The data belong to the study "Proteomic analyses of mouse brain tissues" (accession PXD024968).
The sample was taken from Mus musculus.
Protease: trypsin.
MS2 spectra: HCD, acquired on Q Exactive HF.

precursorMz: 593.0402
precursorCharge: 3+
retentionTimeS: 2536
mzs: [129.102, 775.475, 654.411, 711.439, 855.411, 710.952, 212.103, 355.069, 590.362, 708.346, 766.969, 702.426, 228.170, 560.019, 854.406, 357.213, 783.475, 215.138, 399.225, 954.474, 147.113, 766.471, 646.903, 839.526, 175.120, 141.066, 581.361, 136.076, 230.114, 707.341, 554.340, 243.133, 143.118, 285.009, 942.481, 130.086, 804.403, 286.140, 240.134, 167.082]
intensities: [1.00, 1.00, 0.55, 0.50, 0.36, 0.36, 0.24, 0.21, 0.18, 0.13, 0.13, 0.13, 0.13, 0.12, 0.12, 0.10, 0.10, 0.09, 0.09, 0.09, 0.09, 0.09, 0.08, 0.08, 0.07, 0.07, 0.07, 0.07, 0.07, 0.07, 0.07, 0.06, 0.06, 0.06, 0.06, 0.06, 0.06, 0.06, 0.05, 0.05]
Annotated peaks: 147.113: y(1) +K; 654.411: y(11)++; 710.952: y(12)++ +L; 775.475: y(13)++ +E; 839.526: y(14)++ +K; 560.019: y(14)+++; 228.170: b(2) +VK; 357.213: b(3) +E; 129.102: y(1)-H2O; 130.086: y(1)-NH3; 766.471: y(6)-H2O
Top candidate: VKELPVTLLRPLRDK [probable, 90%]
PTMs: none
Elemental formula: C81H145N23O21
Calculated mass: 1776.0985 Da
Matched intensity: 51%
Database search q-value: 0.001